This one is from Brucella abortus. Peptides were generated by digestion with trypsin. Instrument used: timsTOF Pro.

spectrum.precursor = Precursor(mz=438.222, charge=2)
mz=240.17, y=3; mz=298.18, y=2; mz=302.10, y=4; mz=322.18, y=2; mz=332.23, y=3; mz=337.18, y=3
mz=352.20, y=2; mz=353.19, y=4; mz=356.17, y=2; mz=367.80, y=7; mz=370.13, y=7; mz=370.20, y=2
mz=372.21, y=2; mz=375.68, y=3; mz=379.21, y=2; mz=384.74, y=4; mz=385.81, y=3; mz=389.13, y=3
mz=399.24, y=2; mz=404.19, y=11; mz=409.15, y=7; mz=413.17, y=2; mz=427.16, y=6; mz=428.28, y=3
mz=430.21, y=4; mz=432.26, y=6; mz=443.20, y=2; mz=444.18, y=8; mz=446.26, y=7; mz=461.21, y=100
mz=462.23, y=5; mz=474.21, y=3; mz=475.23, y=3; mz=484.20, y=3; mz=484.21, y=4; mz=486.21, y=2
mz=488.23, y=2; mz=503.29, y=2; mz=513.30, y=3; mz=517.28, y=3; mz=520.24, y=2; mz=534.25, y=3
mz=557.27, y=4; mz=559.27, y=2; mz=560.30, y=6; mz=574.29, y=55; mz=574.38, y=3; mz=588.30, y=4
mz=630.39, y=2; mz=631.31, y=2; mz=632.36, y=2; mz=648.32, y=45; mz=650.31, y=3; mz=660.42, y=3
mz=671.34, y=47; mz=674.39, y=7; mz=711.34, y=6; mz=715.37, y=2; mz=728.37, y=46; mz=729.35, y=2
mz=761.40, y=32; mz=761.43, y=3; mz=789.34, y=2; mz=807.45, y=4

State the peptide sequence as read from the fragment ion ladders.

Precursor m/z 438.222, charge 2+, neutral mass 874.429 Da.

The y-ion series, read from the C-terminus, with a start of 19.018 (water plus a proton):
y ion 404.19: +385.17 = a gap of unknown composition
y ion 461.21: +57.02 = G
y ion 574.29: +113.08 = L/I
y ion 671.34: +97.05 = P
y ion 728.37: +57.03 = G
How far from the last y ion to MH+? 147.07 = F

That gives FGPLG[385.17 Da]; these steps do not settle the rest. Read L as L or I.

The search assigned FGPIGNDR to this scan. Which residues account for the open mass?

NDR accounts for the 385.17 gap (calc. 385.171).
Whole peptide: calculated 874.430 Da, measured 874.429.

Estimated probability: 0.99
Annotated peaks:
ion	m/z
y3	404.19
y4	461.21
y5	574.29
y6	671.34
y7	728.37
y4-H2O	443.20
y4-NH3	444.18
y5-NH3	557.27
y7-NH3	711.34
y7-NH3++	356.17